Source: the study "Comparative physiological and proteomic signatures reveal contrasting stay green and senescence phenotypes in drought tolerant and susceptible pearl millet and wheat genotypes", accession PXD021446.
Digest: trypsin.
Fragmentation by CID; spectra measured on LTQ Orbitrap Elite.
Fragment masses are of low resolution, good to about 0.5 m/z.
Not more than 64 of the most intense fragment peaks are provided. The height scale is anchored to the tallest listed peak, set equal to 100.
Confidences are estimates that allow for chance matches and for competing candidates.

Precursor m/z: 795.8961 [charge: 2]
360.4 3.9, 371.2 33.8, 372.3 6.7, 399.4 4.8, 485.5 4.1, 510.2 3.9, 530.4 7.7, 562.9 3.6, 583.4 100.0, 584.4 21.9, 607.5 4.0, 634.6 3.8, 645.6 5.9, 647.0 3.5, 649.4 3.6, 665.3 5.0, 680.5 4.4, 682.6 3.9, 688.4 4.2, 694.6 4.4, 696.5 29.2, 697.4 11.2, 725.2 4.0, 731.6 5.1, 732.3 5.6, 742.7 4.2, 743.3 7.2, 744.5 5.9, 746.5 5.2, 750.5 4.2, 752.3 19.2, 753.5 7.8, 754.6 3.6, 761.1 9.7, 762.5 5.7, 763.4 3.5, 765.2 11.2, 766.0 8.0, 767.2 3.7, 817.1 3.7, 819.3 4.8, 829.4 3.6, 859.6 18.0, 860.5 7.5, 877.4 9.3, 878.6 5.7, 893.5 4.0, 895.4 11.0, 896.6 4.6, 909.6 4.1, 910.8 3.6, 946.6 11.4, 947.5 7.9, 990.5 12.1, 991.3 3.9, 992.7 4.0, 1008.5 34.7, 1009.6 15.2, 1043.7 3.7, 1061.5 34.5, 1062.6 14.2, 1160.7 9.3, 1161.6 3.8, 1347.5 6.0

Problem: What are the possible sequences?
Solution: LMDAVDSYIPDPVR - almost certain, 99%

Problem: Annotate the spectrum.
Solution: 583.4 [y5], 1008.5 [b9], 1061.5 [y9], 371.2 [y3], 696.5 [y6], 584.4 [y5 isotope], 859.6 [y7], 1009.6 [b9 isotope], 1062.6 [y9 isotope], 990.5 [b9-H2O], 946.6 [y8], 697.4 [y6 isotope], 895.4 [b8], 877.4 [b8-H2O], 1160.7 [y10], 947.5 [y8 isotope], 530.4 [b5], 860.5 [y7 isotope], 372.3 [y3 isotope], 878.6 [b8-H2O isotope], 732.3 [b7], 1161.6 [y10 isotope]

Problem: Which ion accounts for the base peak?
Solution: m/z 583.4 is due to y5, that is, the last 5 residues (PDPVR), charge 1+.

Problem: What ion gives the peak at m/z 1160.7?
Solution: The ion observed at m/z 1160.7 is y10. It represents the last 10 residues (VDSYIPDPVR), charge 1+.